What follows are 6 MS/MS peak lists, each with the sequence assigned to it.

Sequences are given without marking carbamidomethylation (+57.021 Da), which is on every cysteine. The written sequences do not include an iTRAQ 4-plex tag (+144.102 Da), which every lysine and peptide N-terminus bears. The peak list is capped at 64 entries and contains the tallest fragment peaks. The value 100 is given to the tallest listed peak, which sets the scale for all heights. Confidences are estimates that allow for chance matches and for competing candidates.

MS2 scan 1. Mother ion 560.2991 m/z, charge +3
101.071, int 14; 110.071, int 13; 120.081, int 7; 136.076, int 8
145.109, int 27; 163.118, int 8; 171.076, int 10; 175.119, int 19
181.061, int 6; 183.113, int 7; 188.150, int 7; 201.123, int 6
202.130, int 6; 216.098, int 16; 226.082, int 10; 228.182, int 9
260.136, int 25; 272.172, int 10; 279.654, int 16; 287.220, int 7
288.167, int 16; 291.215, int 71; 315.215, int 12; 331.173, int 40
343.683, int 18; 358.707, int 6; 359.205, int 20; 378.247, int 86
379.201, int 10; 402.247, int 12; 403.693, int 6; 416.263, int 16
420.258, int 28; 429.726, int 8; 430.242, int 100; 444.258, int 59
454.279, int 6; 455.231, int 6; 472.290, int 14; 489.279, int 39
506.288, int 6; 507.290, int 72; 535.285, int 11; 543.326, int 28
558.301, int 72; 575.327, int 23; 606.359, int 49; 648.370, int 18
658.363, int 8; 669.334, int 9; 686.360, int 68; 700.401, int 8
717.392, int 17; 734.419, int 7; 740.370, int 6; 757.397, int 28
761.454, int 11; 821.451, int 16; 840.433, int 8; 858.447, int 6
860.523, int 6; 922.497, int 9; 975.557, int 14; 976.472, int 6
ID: DALNQATSQVESK [0.99]
Precursor mass error: -1.3 ppm | Matched intensity: 59% | From protein: Ribosome-binding protein 1 (Rrbp1, Q99PL5) | Location: 1010-1022 | Measured neutral mass: 1677.875 Da | Order not shown by the fragments: none
Ions assigned:
y1 291.215
y2 378.247
y3 507.290
y4 606.359
y5 734.419
y6 821.451
y7 922.497
b1 260.136
b2 331.173
b3 444.258
b4 558.301
b5 686.360
b6 757.397
b7 858.447
y3-H2O 489.279
y5-NH3 717.392
y5-H2O^2+ 358.707
b5-NH3 669.334
b6-NH3 740.370
b7-H2O 840.433
a3 416.263
a5 658.363
internal SQ 216.098
imm Q 101.071
intact tag 145.109

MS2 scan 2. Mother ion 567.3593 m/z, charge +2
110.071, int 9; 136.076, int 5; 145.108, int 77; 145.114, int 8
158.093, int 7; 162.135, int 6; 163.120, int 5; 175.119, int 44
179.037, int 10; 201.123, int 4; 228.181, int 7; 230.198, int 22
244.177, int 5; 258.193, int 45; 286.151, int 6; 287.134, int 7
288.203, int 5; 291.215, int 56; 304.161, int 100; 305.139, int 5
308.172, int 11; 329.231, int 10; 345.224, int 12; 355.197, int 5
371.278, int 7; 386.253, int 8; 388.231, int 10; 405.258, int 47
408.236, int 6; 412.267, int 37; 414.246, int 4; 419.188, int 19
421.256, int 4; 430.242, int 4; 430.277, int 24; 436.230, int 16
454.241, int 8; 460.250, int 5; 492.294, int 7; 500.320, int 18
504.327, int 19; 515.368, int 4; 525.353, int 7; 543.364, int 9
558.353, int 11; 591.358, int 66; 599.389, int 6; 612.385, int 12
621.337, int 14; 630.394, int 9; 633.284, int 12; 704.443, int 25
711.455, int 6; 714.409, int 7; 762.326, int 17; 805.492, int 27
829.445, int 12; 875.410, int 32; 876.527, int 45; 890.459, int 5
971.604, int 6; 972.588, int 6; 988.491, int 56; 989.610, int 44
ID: LATISVNK [0.99]
Precursor mass error: -1.7 ppm | Matched intensity: 50% | From protein: Prenylcysteine oxidase 1-like (Pcyox1l, Q8C7K6) | Location: 67-74 | Measured neutral mass: 1132.704 Da | Order not shown by the fragments: none
Ions assigned:
y1 291.215
y2 405.258
y3 504.327
y4 591.358
y5 704.443
y6 805.492
y7 876.527
b1 258.193
b2 329.231
b3 430.277
b4 543.364
b5 630.394
y2-NH3 388.231
b3-H2O 412.267
b4-H2O 525.353
b5-H2O 612.385
b6-H2O 711.455
a1 230.198
a4 515.368
precursor-H2O^2+ 558.353
internal IS 201.123
intact tag 145.108

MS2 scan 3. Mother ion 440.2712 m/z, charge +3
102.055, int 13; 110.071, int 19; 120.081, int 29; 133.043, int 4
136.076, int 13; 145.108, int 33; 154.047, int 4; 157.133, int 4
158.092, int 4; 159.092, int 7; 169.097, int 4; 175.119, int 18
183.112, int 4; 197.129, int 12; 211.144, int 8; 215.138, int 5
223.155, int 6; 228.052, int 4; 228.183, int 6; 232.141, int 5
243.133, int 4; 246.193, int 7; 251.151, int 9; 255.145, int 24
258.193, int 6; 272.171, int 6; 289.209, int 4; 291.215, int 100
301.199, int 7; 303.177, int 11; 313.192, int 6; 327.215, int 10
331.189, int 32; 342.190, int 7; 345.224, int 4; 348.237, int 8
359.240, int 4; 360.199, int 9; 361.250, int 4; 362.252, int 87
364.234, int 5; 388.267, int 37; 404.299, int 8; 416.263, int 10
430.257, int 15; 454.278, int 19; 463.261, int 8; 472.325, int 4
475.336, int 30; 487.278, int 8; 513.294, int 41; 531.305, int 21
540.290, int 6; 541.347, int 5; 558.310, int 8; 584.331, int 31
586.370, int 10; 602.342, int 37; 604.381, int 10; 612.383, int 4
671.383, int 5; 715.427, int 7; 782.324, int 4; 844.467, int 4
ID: WVTALELAK [0.99]
Precursor mass error: +1.3 ppm | Matched intensity: 55% | From protein: Oxysterol-binding protein 1 (Osbp, Q3B7Z2) | Location: 170-178 | Measured neutral mass: 1317.792 Da | Order not shown by the fragments: none
Ions assigned:
y1 291.215
y2 362.252
y3 475.336
y4 604.381
b1 331.189
b2 430.257
b3 531.305
b4 602.342
b5 715.427
b6 844.467
y2-NH3 345.224
y4-H2O 586.370
b3-H2O 513.294
b4-H2O 584.331
internal LE-CO 215.138
internal LE 243.133
imm E 102.055
imm W 159.092
intact tag 145.108

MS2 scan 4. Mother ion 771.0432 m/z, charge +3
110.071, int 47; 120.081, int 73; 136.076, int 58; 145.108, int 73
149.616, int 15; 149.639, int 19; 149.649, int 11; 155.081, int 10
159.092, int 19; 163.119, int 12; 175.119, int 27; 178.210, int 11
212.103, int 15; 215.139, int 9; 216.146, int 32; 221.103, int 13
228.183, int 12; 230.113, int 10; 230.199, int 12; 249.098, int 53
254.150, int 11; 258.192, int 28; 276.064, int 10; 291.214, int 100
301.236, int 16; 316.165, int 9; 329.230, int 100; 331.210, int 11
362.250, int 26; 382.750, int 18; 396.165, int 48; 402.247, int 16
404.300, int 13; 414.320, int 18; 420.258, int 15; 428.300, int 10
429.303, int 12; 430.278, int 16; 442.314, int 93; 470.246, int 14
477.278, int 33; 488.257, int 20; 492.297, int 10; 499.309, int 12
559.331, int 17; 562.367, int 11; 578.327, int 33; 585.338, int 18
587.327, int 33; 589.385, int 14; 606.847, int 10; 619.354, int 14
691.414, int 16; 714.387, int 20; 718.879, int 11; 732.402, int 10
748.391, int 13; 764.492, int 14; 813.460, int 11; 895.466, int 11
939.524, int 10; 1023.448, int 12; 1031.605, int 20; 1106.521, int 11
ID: SVVSQSVCDYFFEAQEK [0.99]
Precursor mass error: -0.2 ppm | Matched intensity: 30% | From protein: AP-3 complex subunit mu-1 (Ap3m1, Q9JKC8) | Location: 22-38 | Measured neutral mass: 2310.108 Da | Order not shown by the fragments: S1-V2, S4-S6, V7-D9, Y10-F11, A14-Q15
Ions assigned:
y1 291.214
y2 420.258
y4 619.354
y5 748.391
y6 895.466
b2 331.210
b3 430.278
b6 732.402
b9 1106.521
y2-H2O 402.247
b6-H2O 714.387
b7-H2O 813.460
imm F 120.081
imm Y 136.076
intact tag 145.108

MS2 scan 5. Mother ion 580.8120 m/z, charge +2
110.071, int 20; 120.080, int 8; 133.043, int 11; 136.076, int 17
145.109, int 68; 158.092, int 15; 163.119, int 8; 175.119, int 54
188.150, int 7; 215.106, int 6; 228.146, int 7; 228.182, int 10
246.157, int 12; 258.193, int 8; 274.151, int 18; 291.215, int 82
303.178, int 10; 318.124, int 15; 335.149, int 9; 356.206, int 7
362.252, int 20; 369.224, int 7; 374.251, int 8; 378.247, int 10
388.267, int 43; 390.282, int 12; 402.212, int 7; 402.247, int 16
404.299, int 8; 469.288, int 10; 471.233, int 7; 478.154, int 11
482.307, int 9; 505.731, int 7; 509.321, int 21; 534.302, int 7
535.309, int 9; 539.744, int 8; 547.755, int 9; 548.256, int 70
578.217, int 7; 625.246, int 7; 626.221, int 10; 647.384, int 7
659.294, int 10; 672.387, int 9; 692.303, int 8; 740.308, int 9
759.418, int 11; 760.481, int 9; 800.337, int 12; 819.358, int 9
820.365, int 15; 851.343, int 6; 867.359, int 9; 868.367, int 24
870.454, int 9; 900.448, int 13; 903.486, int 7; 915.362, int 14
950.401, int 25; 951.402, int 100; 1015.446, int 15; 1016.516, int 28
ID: EQSYFAK [0.99]
Precursor mass error: -1.9 ppm | Matched intensity: 27% | From protein: Probable serine carboxypeptidase CPVL (Cpvl, Q9D3S9) | Location: 327-333 | Measured neutral mass: 1159.609 Da | Order not shown by the fragments: none
Ions assigned:
y1 291.215
y2 362.252
y3 509.321
y4 672.387
y5 759.418
b1 274.151
b2 402.212
y6-NH3 870.454
b3-H2O 471.233
a1 246.157
imm F 120.080
imm Y 136.076
intact tag 145.109

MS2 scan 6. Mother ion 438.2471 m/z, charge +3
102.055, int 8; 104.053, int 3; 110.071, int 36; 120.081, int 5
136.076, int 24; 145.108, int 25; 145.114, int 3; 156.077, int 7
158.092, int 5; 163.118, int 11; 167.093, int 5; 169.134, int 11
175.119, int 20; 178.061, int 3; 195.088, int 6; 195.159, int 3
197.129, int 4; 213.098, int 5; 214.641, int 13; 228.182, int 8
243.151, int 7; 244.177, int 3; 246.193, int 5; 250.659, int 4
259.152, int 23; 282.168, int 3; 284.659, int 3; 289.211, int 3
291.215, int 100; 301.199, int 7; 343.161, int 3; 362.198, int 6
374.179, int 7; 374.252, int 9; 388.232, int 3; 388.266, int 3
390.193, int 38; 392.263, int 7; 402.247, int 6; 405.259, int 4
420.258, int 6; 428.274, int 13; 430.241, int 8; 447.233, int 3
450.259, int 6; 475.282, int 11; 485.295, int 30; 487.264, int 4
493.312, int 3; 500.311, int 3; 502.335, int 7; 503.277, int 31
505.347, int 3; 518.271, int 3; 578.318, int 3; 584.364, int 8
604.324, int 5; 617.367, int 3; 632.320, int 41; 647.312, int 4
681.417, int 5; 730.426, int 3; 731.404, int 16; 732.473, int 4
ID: NMLEPVGHK [0.99]
Precursor mass error: -1.4 ppm | Matched intensity: 64% | From protein: Phospholipase B1, membrane-associated (Plb1, Q3TTY0) | Location: 675-683 | Measured neutral mass: 1311.719 Da | Order not shown by the fragments: none
Ions assigned:
y1 291.215
y2 428.274
y2^2+ 214.641
y3 485.295
y3^2+ 243.151
y4 584.364
y5 681.417
b1 259.152
b2 390.193
b3 503.277
b4 632.320
a2 362.198
a3 475.282
a4 604.324
internal GH-CO 167.093
internal PV-CO 169.134
internal GH 195.088
internal PV 197.129
imm E 102.055
imm M 104.053
imm H 110.071
intact tag 145.108

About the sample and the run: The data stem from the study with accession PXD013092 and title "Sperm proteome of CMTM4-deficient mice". Species of origin: Mus musculus. Conditions of this sample: material: sperm; itraq mix: Cmtm4 knockout and wild type. Proteolysis: trypsin. Run on Q Exactive.